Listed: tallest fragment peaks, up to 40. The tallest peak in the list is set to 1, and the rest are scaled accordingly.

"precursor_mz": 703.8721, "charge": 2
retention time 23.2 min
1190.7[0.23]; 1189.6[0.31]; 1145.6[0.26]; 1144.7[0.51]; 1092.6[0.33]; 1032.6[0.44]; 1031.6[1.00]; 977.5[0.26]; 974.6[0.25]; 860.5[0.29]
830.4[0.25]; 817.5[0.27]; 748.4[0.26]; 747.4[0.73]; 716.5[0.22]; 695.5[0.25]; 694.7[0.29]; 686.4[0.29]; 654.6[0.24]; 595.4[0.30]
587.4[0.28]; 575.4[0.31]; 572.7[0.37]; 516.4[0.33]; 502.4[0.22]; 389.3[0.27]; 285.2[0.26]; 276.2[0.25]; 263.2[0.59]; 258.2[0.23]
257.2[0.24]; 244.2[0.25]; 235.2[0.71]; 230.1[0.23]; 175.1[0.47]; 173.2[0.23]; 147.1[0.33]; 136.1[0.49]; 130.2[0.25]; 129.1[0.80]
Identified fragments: 175.1 is y1 +R, 575.4 is y5, 747.4 is y7 +GD, 860.5 is y8 +L, 974.6 is y9 +N, 1031.6 is y10 +G, 516.4 is y10(2+), 1144.7 is y11 +I, 572.7 is y11(2+), 654.6 is y12(2+) +Y, 263.2 is b2 +VY, 285.2 is y2-H2O, 235.2 is a2, 694.7 is precursor-H2O(2+), 136.1 is imm Y, 748.4 is y7+i, 1032.6 is y10+i, 1145.6 is y11+i
Candidate: VYIGNLGDNASKR
Confidence in the match: near certain, 99%
Theoretical neutral mass: 1405.7314 Da | Explained intensity: 55% | Backbone bonds with an ion: 8 of 12 | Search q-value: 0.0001 | Protein match: Uncharacterized protein (A0A913WYX0) | Organism: Exaiptasia diaphana | Order not shown by the fragments: G7-D8, N9-K12

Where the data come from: Sample organism: Exaiptasia diaphana. The protease used was trypsin. Setup: Orbitrap Fusion Lumos, HCD. Low-resolution MS/MS; allow 0.5 m/z on fragment masses.